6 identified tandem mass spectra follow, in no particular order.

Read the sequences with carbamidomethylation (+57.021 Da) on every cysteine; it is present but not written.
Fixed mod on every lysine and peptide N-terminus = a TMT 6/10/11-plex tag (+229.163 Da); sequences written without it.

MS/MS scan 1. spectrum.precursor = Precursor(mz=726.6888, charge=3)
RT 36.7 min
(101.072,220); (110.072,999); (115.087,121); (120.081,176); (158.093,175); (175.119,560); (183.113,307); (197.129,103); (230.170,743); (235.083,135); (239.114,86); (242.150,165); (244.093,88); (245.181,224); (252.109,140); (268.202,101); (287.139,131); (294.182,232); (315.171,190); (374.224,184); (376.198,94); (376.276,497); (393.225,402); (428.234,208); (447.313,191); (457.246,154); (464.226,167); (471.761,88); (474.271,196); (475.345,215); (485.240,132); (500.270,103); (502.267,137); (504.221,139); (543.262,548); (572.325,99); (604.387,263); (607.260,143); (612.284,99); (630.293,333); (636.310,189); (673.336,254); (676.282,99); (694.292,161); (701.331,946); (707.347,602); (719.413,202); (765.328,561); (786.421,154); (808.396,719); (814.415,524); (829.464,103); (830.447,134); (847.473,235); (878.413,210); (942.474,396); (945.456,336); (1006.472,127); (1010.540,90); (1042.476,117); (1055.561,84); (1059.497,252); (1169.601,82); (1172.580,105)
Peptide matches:
#1 M[+15.9949]DDSALQLNHTANEFAR [99%]
PTMs: oxidation on M1
Explained peaks: 101.072 [imm. Q], 110.072 [imm. H], 120.081 [imm. F], 158.093 [y1-NH3], 175.119 [y1], 230.170 [whole tag], 376.198 [y3-NH3], 393.225 [y3], 428.234 [b2-CH4SO], 464.226 [y8-H2O++], 543.262 [b3-CH4SO], 607.260 [b3], 630.293 [b4-CH4SO], 636.310 [y5], 676.282 [b4-H2O], 694.292 [b4], 701.331 [b5-CH4SO], 707.347 [y6], 765.328 [b5], 808.396 [y7], 814.415 [b6-CH4SO], 878.413 [b6], 942.474 [b7-CH4SO], 945.456 [y8], 1006.472 [b7], 1042.476 [y9-NH3], 1055.561 [b8-CH4SO], 1059.497 [y9], 1169.601 [b9-CH4SO], 1172.580 [y10]

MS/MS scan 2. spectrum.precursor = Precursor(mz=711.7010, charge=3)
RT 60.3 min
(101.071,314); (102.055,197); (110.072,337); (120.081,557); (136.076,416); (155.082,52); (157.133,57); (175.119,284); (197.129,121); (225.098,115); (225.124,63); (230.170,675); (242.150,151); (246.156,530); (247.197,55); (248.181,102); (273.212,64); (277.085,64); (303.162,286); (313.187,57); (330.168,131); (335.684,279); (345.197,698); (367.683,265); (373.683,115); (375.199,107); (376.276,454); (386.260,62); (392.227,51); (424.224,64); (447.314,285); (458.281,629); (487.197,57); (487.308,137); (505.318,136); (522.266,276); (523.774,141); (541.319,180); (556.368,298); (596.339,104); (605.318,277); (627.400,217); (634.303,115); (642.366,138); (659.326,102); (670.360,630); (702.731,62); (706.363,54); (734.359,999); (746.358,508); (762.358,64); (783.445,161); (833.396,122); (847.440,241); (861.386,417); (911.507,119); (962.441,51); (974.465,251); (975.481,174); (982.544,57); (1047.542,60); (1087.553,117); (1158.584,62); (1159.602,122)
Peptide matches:
#1 DLM[+15.9949]ELQALIDSHFEAR [99%]
PTMs: oxidation on M3
Explained peaks: 101.071 [imm. Q], 102.055 [imm. E], 110.072 [imm. H], 120.081 [imm. F], 175.119 [y1], 225.098 [internal SH], 230.170 [whole tag], 242.150 [internal LQ], 246.156 [y2], 277.085 [internal M[+15.9949]E], 313.187 [internal LQA], 330.168 [y5++], 345.197 [b1], 373.683 [y6++], 375.199 [y3], 458.281 [b2], 487.197 [internal DSHF], 522.266 [y4], 541.319 [b3-CH4SO], 605.318 [b3], 659.326 [y5], 670.360 [b4-CH4SO], 706.363 [a4], 734.359 [b4], 746.358 [y6], 783.445 [b5-CH4SO], 847.440 [b5], 861.386 [y7], 911.507 [b6-CH4SO], 974.465 [y8], 982.544 [b7-CH4SO], 1087.553 [y9], 1158.584 [y10]

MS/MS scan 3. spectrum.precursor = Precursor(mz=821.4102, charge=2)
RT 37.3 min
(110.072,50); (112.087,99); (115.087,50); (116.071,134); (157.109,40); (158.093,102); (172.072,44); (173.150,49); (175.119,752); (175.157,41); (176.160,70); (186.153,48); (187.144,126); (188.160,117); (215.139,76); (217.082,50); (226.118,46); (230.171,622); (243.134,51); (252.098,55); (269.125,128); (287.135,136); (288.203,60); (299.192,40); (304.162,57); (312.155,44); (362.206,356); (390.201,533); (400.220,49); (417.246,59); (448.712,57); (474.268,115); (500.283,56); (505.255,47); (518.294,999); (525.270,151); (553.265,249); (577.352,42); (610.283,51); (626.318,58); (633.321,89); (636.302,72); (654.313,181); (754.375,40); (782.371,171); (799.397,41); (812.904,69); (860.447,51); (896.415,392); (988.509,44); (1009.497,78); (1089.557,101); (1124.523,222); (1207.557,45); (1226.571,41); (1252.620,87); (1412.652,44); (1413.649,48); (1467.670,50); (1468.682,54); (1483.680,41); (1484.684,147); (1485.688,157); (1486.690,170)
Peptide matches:
#1 CYTQNIDTLER [99%]
PTMs: only the fixed ones
Explained peaks: 112.087 [imm. R-NH3], 157.109 [y1-H2O], 158.093 [y1-NH3], 175.119 [y1], 187.144 [internal TL-CO], 215.139 [internal TL], 217.082 [internal DT], 230.171 [whole tag], 243.134 [internal LE], 287.135 [y2-NH3], 304.162 [y2], 362.206 [a1], 390.201 [b1], 400.220 [y3-NH3], 417.246 [y3], 500.283 [y4-H2O], 518.294 [y4], 525.270 [a2], 553.265 [b2], 626.318 [a3], 633.321 [y5], 636.302 [b3-H2O], 654.313 [b3], 754.375 [a4], 782.371 [b4], 812.904 [parent-NH3++], 860.447 [y7], 896.415 [b5], 988.509 [y8], 1009.497 [b6], 1089.557 [y9], 1124.523 [b7], 1207.557 [b8-H2O], 1252.620 [y10]

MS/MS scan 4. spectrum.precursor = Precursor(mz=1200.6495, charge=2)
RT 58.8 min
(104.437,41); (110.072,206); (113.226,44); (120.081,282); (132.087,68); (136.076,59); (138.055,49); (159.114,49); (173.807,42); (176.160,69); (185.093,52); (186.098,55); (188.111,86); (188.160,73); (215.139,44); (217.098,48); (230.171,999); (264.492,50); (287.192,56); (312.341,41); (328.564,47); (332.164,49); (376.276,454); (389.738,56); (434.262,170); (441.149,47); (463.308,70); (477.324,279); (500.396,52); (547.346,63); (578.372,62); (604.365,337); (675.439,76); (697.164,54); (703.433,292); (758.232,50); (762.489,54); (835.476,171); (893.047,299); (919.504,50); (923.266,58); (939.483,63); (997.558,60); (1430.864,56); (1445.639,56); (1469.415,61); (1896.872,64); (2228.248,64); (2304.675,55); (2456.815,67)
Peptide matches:
#1 GFLGVMPAYSAAEDALTTK [99%]
PTMs: only the fixed ones
Explained peaks: 120.081 [imm. F], 136.076 [imm. Y], 230.171 [whole tag], 287.192 [b1], 332.164 [internal PAY], 376.276 [y1], 434.262 [b2], 477.324 [y2], 547.346 [b3], 578.372 [y3], 604.365 [b4], 675.439 [a5], 703.433 [b5], 762.489 [y5]

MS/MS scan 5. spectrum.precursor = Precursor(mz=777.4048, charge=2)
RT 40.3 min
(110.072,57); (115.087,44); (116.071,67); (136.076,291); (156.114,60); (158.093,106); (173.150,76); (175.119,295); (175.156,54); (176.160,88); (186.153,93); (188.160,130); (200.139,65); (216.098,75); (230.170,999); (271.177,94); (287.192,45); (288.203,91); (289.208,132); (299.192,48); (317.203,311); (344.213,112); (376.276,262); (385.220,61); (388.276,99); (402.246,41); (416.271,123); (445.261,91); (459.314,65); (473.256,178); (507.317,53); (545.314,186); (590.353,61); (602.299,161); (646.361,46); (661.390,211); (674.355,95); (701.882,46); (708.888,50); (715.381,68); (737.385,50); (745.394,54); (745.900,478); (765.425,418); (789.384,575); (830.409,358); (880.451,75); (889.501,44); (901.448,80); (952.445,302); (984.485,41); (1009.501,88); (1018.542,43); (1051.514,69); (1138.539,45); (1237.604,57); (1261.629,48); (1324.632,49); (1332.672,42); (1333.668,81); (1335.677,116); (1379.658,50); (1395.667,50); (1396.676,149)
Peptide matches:
#1 SVEEDYVTNIR [99%]
PTMs: only the fixed ones
Explained peaks: 136.076 [imm. Y], 158.093 [y1-NH3], 175.119 [y1], 216.098 [internal TN], 230.170 [whole tag], 271.177 [y2-NH3], 288.203 [y2], 289.208 [a1], 317.203 [b1], 385.220 [y3-NH3], 388.276 [a2], 402.246 [y3], 416.271 [b2], 545.314 [b3], 646.361 [a4], 674.355 [b4], 765.425 [y6], 789.384 [b5], 880.451 [y7], 952.445 [b6], 1009.501 [y8], 1051.514 [b7], 1138.539 [y9], 1237.604 [y10]

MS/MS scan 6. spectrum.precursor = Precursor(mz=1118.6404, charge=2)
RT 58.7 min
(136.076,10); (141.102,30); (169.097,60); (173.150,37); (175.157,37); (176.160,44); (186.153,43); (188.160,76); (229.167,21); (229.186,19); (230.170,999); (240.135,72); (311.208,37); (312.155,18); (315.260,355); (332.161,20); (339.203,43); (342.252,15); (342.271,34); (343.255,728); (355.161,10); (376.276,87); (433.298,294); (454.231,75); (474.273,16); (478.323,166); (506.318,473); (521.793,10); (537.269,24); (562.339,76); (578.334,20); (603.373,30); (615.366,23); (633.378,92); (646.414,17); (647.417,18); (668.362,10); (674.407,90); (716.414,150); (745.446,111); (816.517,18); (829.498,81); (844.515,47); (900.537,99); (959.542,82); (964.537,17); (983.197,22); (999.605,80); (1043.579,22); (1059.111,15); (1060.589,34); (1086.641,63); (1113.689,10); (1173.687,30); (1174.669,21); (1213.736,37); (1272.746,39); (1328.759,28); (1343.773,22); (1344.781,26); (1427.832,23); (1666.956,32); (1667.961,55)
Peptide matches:
#1 LYPAAVDTIVAIM[+15.9949]AEGK [99%]
PTMs: oxidation on M13
Explained peaks: 136.076 [imm. Y], 141.102 [internal PA-CO], 169.097 [internal PA], 230.170 [whole tag], 240.135 [internal PAA], 315.260 [a1], 332.161 [internal YPA], 339.203 [internal PAAV], 343.255 [b1], 376.276 [y1], 433.298 [y2], 454.231 [internal PAAVD], 478.323 [a2], 506.318 [b2], 562.339 [y3], 603.373 [b3], 615.366 [y4-H2O], 633.378 [y4], 646.414 [a4], 674.407 [b4], 716.414 [y5-CH4SO], 745.446 [b5], 816.517 [a6], 829.498 [y6-CH4SO], 844.515 [b6], 900.537 [y7-CH4SO], 959.542 [b7], 964.537 [y7], 999.605 [y8-CH4SO], 1060.589 [b8], 1086.641 [parent-CH4SO++], 1213.736 [y10-CH4SO], 1272.746 [b10], 1328.759 [y11-CH4SO], 1343.773 [b11], 1344.781 [b11 13C], 1427.832 [y12-CH4SO], 1666.956 [y15-CH4SO], 1667.961 [y15-CH4SO 13C]

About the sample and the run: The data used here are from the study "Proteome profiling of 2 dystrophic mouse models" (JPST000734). Sample source (organism): Mus musculus. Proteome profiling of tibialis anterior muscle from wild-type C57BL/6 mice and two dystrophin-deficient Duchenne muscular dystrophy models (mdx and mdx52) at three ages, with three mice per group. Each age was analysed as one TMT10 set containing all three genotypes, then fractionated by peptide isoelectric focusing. Proteins were cut into peptides with trypsin. Which instrument and fragmentation? Q Exactive and HCD.